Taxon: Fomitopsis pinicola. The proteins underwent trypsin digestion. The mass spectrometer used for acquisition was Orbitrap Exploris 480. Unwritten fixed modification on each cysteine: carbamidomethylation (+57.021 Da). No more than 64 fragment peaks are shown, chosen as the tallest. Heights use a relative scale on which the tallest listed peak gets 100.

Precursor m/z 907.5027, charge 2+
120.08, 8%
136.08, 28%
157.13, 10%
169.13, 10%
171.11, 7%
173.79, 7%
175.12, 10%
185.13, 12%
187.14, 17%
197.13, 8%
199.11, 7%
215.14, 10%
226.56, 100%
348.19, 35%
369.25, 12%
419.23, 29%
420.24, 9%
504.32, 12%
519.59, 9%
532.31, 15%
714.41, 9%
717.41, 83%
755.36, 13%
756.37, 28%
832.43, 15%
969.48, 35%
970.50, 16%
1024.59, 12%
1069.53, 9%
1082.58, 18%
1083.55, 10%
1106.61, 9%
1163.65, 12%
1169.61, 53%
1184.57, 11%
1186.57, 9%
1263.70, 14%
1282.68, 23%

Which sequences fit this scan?
ALYALLSLHDPLNFAR
Match confidence: secure

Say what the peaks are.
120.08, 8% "imm. F"
136.08, 28% "imm. Y"
157.13, 10% "a2"
169.13, 10% "unassigned"
171.11, 7% "unassigned"
173.79, 7% "unassigned"
175.12, 10% "y1"
185.13, 12% "b2"
187.14, 17% "unassigned"
197.13, 8% "unassigned"
199.11, 7% "unassigned"
215.14, 10% "unassigned"
226.56, 100% "unassigned"
348.19, 35% "b3"
369.25, 12% "unassigned"
419.23, 29% "b4"
420.24, 9% "unassigned"
504.32, 12% "a5"
519.59, 9% "unassigned"
532.31, 15% "b5"
714.41, 9% "b7-H2O"
717.41, 83% "y6"
755.36, 13% "unassigned"
756.37, 28% "unassigned"
832.43, 15% "y7"
969.48, 35% "y8"
970.50, 16% "unassigned"
1024.59, 12% "unassigned"
1069.53, 9% "unassigned"
1082.58, 18% "y9"
1083.55, 10% "unassigned"
1106.61, 9% "unassigned"
1163.65, 12% "unassigned"
1169.61, 53% "y10"
1184.57, 11% "unassigned"
1186.57, 9% "unassigned"
1263.70, 14% "unassigned"
1282.68, 23% "y11"

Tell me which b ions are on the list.
b2, b3, b4 and b5.

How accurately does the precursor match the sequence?
Calculated m/z: 907.5016; error: +1.2 ppm.

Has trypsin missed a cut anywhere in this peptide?
No missed sites.

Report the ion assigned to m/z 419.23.
m/z 419.23 corresponds to b4, i.e. the first 4 residues (ALYA), charge 1+.